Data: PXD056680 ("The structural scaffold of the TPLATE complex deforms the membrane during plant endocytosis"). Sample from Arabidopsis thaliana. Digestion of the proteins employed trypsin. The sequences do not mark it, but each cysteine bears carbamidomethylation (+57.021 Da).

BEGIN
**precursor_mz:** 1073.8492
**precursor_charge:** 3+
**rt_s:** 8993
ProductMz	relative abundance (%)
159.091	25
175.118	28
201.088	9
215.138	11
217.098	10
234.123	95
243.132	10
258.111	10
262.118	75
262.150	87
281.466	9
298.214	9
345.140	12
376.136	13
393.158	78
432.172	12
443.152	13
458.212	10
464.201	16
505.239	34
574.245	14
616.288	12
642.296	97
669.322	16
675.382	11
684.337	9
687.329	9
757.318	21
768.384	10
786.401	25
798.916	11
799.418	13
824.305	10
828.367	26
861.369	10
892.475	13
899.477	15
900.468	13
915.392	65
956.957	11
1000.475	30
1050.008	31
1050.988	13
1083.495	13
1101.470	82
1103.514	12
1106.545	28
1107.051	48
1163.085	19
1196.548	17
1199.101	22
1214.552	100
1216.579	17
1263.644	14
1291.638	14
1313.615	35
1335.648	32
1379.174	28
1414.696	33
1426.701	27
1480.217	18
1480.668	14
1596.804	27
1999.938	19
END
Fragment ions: {"159.091": "imm(W)", "175.118": "y1", "201.088": "internal EA", "234.123": "a2", "262.118": "b2", "262.150": "y2", "298.214": "internal ALL", "345.140": "internal SGEA", "376.136": "b3-NH3", "393.158": "b3", "464.201": "b4", "505.239": "y5", "642.296": "y6", "757.318": "y7", "798.916": "y15^2", "799.418": "y15^2+i", "828.367": "y8", "915.392": "y9", "956.957": "y19^2", "1000.475": "y20^2", "1050.008": "y21^2", "1101.470": "y10", "1103.514": "b11-H2O", "1106.545": "y22^2", "1107.051": "y22^2+i", "1163.085": "y23^2", "1196.548": "y11-H2O", "1214.552": "y11", "1291.638": "y26^2", "1313.615": "y12", "1426.701": "y13", "1596.804": "y15", "1999.938": "y20"}
Leading candidate: NFMASSGEALLVSGGSDGLLVLWSADHGADSR
Est. probability: 0.99
Other contenders: n/a
Monoisotopic mass: 3218.5302 Da
Error: -1.4 ppm
Intensity explained: 73%
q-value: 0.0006
Precursor neutral mass: 3218.526 Da
Termini: one end was not made by the enzyme
Order not fixed by the main ion series: N1-F2, G7-A9, G14-D17, G18-L19, G28-D30